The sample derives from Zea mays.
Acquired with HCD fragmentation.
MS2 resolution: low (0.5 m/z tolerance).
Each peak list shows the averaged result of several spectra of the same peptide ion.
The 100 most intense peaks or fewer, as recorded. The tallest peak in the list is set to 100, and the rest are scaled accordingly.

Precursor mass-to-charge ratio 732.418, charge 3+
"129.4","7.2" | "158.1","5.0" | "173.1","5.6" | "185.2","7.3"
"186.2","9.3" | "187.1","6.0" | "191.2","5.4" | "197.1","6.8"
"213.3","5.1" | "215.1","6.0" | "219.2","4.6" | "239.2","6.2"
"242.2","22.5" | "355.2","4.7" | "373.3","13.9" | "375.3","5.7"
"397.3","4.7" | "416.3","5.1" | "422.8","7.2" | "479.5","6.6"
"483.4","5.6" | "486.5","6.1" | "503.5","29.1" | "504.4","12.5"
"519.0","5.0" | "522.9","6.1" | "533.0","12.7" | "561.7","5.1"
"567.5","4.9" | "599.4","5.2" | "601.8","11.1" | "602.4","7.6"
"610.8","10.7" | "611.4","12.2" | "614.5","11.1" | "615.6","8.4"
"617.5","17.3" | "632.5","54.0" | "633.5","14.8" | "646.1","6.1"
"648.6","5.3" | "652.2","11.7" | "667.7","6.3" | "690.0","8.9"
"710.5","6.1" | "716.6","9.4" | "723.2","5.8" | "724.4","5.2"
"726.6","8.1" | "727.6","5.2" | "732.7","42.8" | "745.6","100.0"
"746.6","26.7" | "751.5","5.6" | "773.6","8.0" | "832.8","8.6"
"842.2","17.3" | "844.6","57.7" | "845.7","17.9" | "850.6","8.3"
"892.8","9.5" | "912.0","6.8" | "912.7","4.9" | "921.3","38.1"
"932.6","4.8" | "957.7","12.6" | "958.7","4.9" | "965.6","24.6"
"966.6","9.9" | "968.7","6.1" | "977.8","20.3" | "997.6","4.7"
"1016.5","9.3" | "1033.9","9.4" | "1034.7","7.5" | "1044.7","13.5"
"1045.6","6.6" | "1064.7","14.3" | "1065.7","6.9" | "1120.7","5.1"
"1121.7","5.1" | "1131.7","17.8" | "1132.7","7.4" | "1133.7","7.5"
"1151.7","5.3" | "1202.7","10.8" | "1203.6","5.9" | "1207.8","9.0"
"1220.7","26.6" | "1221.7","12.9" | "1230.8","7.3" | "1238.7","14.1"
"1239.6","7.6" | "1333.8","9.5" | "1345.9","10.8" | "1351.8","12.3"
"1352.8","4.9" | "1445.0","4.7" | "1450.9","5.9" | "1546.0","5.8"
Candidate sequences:
- GALLGTHTVDVSSLVLESLRK - almost certain, 99%
Formula: C96H167N27O31
Theoretical neutral mass: 2194.2321 Da
Matched intensity: 69%
Bonds covered: 16 of 20
Residues the ladder does not order: G1-A2, H7-T8, L19-K21
Marked peaks:
745.6  y6
844.6  y7
632.5  y5
921.3  y17(2+)
503.5  y4
746.6  y6 M+1
1220.7  b13-H2O
965.6  b10
242.2  b3
977.8  y18(2+)
845.7  y7 M+1
1131.7  y10
842.2  y15(2+)
633.5  y5 M+1
1064.7  b11
1238.7  b13
373.3  y6(2+)
1044.7  y9
1221.7  b13-H2O M+1
533.0  b11(2+)
957.7  y8
504.4  y4 M+1
1351.8  b14
652.2  y18(3+)
614.5  y5-H2O or y17(3+)
1345.9  y12
610.8  b13-H2O(2+)
966.6  b10 M+1
1333.8  b14-H2O
892.8  y16(2+)
690.0  y19(3+)
850.6  b9
773.6  y14(2+) or b16-H2O(2+)
1239.6  b13 M+1
1133.7  b12-H2O
1132.7  y10 M+1
1230.8  y11
422.8  y7(2+)
1065.7  b11 M+1
479.5  y8(2+)
1045.6  y9 M+1
522.9  y9(2+)
1450.9  b15
723.2  y13(2+)
751.5  b8
483.4  b10(2+)
1151.7  b12
416.3  y3
1352.8  b14 M+1
958.7  y8 M+1
355.2  b4
1445.0  y13